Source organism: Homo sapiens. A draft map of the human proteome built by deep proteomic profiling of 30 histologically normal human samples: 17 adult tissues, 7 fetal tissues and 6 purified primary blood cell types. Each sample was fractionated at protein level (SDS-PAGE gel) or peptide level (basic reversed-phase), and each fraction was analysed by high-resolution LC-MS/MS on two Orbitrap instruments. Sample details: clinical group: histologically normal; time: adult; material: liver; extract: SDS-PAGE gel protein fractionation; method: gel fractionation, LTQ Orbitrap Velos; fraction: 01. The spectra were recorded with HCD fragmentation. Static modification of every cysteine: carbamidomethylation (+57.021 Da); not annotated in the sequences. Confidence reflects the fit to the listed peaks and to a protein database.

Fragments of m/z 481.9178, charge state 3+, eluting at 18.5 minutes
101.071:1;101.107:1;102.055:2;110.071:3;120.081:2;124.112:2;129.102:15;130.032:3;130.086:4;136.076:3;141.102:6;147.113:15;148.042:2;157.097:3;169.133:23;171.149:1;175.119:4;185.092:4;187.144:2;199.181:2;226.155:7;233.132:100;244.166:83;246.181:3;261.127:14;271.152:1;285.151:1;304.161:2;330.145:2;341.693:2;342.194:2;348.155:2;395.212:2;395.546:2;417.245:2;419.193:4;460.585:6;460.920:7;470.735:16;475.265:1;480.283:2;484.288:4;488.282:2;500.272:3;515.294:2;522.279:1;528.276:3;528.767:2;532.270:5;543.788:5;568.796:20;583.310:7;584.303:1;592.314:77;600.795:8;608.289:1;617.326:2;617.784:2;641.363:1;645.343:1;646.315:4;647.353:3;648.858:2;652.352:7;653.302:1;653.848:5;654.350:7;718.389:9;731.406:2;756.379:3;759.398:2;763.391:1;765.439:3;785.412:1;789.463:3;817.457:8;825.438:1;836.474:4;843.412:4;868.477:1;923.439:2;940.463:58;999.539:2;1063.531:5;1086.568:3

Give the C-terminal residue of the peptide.
K, lysine.

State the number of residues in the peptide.
12 residues in total.

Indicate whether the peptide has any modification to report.
Yes, the peptide has oxidation on M1.

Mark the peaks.
101.11 -> imm(K), 110.07 -> imm(H), 129.10 -> y_1-18, 130.09 -> y_1-17, 136.08 -> imm(Y), 147.11 -> y_1, 157.10 -> int PS-28, 185.09 -> int PS, 226.16 -> y_2-18, 233.13 -> a_2, 244.17 -> y_2, 261.13 -> b_2, 330.15 -> int PSY-18, 348.16 -> int PSY, 395.21 -> y_10^3+, 395.55 -> y_10^3+ isotope, 419.19 -> int PSYA, 460.59 -> prec-64^3+, 460.92 -> prec-64^3+ isotope, 500.27 -> y_8^2+, 515.29 -> y_4, 522.28 -> int LHRD, 543.79 -> y_9^2+, 583.31 -> y_10-18^2+, 592.31 -> y_10^2+, 600.80 -> b_10^2+, 648.86 -> y_11^2+, 652.35 -> y_5, 765.44 -> y_6, 836.47 -> y_7, 999.54 -> y_8, 1086.57 -> y_9

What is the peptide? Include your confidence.
M[+15.9949]IPSYALHRDPK, 0.99